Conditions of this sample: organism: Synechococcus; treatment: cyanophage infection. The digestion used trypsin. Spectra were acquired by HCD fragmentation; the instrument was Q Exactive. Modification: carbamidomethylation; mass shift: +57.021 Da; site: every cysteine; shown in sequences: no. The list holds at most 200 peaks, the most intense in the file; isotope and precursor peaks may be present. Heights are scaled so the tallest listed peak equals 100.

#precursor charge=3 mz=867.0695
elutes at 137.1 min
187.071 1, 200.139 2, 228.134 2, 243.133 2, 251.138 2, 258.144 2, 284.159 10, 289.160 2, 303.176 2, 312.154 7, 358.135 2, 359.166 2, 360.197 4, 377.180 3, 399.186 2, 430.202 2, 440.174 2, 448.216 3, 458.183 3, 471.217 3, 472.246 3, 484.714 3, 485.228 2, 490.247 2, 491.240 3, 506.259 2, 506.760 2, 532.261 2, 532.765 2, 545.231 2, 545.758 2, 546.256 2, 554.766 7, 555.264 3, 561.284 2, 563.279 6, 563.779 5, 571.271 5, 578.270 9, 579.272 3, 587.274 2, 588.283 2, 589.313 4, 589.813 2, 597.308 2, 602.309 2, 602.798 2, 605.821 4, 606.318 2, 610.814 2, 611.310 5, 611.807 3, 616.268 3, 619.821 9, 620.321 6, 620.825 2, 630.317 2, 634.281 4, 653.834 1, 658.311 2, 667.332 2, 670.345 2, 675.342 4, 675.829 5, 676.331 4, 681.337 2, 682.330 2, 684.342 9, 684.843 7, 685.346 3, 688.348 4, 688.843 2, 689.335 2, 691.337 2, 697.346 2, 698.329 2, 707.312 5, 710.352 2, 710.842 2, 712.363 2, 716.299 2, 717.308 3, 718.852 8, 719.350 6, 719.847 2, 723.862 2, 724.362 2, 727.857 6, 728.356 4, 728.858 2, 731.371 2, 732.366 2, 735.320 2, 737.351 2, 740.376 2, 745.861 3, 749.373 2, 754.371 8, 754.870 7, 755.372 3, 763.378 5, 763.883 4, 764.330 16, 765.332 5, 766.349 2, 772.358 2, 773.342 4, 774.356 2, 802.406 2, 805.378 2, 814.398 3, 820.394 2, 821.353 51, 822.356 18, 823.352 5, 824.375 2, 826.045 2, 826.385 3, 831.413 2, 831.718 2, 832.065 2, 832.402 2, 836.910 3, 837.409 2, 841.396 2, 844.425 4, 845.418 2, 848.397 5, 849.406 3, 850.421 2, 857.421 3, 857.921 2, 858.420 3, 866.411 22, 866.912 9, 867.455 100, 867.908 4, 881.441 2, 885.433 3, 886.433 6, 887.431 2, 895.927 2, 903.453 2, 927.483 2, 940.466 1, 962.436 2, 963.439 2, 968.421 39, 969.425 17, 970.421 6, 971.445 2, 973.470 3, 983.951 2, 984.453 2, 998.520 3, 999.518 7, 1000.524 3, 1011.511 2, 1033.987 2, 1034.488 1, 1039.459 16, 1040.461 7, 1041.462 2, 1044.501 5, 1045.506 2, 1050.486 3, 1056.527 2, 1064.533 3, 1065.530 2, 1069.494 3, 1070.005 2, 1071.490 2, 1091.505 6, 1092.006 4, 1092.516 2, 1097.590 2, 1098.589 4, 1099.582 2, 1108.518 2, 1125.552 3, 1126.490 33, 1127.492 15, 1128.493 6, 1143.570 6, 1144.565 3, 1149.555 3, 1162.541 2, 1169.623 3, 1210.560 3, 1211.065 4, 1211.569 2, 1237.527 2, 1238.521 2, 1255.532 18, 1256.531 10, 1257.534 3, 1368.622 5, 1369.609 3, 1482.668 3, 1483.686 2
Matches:
1) [Acetyl]-M[Oxidation]DLSKPSTQANLESAFGGESMANR (confidence 85%)
2) M[Oxidation]DLSK[Acetyl]PSTQANLESAFGGESMANR (confidence 5%)
Modified residues: acetylation on the N-terminus and oxidation on M1
Error: +6.8 ppm
Intensity explained: 36%
Bond coverage: 15 of 23
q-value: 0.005
Order not shown by the fragments: M1-L3, S4-K5, P6-A10, N23-R24
Assignments for the first candidate: 187.071 [int. GE] | 200.139 [int. NL-28] | 228.134 [int. NL] | 243.133 [int. LE] | 289.160 [y2] | 360.197 [y3] | 484.714 [y9^2] | 491.240 [y4] | 578.270 [y5] | 579.272 [y5+i] | 616.268 [b5-17] | 707.312 [y6] | 737.351 [b13^2] | 764.330 [y7] | 765.332 [y7+i] | 772.358 [b14-17^2] | 821.353 [y8] | 822.356 [y8+i] | 823.352 [y8+2i] | 968.421 [y9] | 969.425 [y9+i] | 970.421 [y9+2i] | 983.951 [y19^2] | 984.453 [y19^2+i] | 1039.459 [y10] | 1040.461 [y10+i] | 1041.462 [y10+2i] | 1091.505 [y21^2] | 1092.006 [y21^2+i] | 1092.516 [y21^2+2i] | 1126.490 [y11] | 1127.492 [y11+i] | 1128.493 [y11+2i] | 1237.527 [y12-18] | 1238.521 [y12-17] | 1255.532 [y12] | 1256.531 [y12+i] | 1257.534 [y12+2i] | 1368.622 [y13] | 1482.668 [y14]